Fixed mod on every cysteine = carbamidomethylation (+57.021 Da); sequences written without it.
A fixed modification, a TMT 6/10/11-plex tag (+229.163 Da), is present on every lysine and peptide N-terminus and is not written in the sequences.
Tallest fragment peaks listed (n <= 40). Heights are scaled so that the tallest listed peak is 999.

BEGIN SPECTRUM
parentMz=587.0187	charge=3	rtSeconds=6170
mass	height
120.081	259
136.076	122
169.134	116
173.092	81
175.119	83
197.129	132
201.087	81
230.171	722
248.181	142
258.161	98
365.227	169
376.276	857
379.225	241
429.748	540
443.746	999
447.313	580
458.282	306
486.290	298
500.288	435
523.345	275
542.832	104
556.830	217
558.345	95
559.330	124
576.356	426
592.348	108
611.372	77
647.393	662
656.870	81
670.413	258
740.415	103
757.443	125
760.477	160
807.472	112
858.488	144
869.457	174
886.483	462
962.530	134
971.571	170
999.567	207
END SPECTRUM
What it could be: {"REIEELLAEAK": "confident, 99%"}
Modified residues: only the fixed ones
Chemical formula: C72[13C]8H137N17[15N]2O24
Error: +2.8 ppm
Backbone bonds with an ion: 8 of 10
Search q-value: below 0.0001
Taxon: Mus musculus
Annotated peaks: 376.276: y1 | 447.313: y2 | 576.356: y3 | 647.393: y4 | 760.477: y5 | 258.161: b2++ | 757.443: b4 | 379.225: b4++ | 886.483: b5 | 443.746: b5++ | 999.567: b6 | 500.288: b6++ | 556.830: b7++ | 592.348: b8++ | 656.870: b9++ | 558.345: y3-H2O | 559.330: y3-NH3 | 611.372: b3-NH3 | 740.415: b4-NH3 | 869.457: b5-NH3 | 858.488: a5 | 971.571: a6 | 173.092: AE-CO internal | 201.087: AE internal | 230.171: tag ion

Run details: Taxonomy: Mus musculus. The sample: material: spinal cord, Triton X-100 insoluble fraction; extract: 0.5% Triton X-100 insoluble fraction. Protein digestion was performed with trypsin. Mass spectrometer: Orbitrap Fusion Lumos.